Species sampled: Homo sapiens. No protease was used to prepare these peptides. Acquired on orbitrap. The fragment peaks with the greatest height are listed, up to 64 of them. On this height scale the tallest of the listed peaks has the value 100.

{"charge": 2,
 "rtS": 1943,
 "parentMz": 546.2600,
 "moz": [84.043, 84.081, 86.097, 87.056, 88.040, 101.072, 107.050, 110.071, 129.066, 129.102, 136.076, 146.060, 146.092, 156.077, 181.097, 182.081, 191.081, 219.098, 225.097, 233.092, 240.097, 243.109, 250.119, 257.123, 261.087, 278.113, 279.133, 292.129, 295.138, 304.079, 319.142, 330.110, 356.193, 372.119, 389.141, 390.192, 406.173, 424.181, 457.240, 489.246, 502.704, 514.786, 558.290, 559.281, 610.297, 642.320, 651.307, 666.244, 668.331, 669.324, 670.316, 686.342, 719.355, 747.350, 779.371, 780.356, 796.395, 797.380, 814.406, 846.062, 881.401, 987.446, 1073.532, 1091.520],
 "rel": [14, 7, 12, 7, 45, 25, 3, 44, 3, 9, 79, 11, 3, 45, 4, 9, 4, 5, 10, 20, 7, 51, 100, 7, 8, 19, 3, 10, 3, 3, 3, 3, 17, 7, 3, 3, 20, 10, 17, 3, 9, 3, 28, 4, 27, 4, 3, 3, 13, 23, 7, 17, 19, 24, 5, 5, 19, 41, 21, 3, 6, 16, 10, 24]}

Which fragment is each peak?
* 156.077 = y1 +H
* 243.109 = y2 +S
* 356.193 = y3 +I
* 457.240 = y4 +T
* 558.290 = y5 +T
* 686.342 = y6 +Q
* 814.406 = y7 +Q
* 278.113 = b2 +NY
* 406.173 = b3 +Q
* 225.097 = y2-H2O
* 668.331 = y6-H2O
* 669.324 = y6-NH3
* 796.395 = y7-H2O
* 797.380 = y7-NH3
* 261.087 = b2-NH3
* 389.141 = b3-NH3
* 87.056 = a1
* 250.119 = a2
* 1091.520 = precursor
* 257.123 = int QQ
* 292.129 = int YQ
* 84.043 = imm. Q-NH3
* 86.097 = imm. L/I
* 101.072 = imm. Q
* 110.071 = imm. H
* 136.076 = imm. Y

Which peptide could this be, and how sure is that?
NYQQTTISH
Confidence: 99%